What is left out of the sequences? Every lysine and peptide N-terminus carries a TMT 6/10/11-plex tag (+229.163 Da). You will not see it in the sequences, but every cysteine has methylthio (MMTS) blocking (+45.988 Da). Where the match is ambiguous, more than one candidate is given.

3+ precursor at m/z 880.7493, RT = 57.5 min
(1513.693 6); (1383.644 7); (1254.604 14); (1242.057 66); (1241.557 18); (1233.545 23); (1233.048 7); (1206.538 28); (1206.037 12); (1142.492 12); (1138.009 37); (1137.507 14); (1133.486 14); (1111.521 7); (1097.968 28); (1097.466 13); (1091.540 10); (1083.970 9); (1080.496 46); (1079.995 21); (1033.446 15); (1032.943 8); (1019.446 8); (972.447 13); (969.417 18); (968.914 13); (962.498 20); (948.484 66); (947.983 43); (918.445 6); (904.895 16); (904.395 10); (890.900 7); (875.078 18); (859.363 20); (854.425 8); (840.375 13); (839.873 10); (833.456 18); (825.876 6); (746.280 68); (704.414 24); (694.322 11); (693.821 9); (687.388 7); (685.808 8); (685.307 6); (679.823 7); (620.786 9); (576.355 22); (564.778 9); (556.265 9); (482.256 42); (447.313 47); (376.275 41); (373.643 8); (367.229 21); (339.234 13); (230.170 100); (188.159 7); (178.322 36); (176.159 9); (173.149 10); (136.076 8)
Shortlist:
* HDCDLLREQ(deam)YEEEQEAK	0.98
Modified residues: deamidation on Q9 | Elemental formula: C105[13C]8H176N26[15N]2O40S2 | Calculated mass: 2639.2249 Da | Intensity explained: 76% | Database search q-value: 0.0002 | Measured neutral mass: 2639.226 Da | Residues whose order the peaks leave open: C3-D4
Fragment assignments: 136.076 = immonium Y | 230.170 = whole tag | 339.234 = a1 | 367.229 = b1 | 373.643 = b4^2 | 376.275 = y1 | 447.313 = y2 | 482.256 = b2 | 556.265 = b7-NH3^2 | 564.778 = b7^2 | 576.355 = y3 | 620.786 = b8-NH3^2 | 685.307 = b9-NH3^2 | 685.808 = b9-NH3^2+i | 687.388 = y4-NH3 | 693.821 = b9^2 | 694.322 = b9^2+i | 704.414 = y4 | 746.280 = b4 | 833.456 = y5 | 839.873 = b11^2 | 840.375 = b11^2+i | 859.363 = b5 | 875.078 = parent-NH3^3 | 904.395 = b12^2 | 904.895 = b12^2+i | 947.983 = y13^2 | 948.484 = y13^2+i | 962.498 = y6 | 968.914 = b13^2 | 969.417 = b13^2+i | 972.447 = b6 | 1032.943 = b14^2 | 1033.446 = b14^2+i | 1079.995 = y15^2 | 1080.496 = y15^2+i | 1091.540 = y7 | 1097.466 = b15^2 | 1097.968 = b15^2+i | 1111.521 = b7-NH3 | 1137.507 = y16^2 | 1138.009 = y16^2+i | 1254.604 = y8 | 1383.644 = y9

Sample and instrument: Organism of origin: Mus musculus. Recorded for this sample: strain: C57BL/6J; material: quadriceps muscle; extract: TiO2 phosphopeptide enrichment (acetyl-lysine flow-through); sex: female; mixed groups: young, aged, aged + Corylin, pooled reference. Proteins were proteolysed with trypsin. What were the spectra measured on? Orbitrap Fusion Lumos.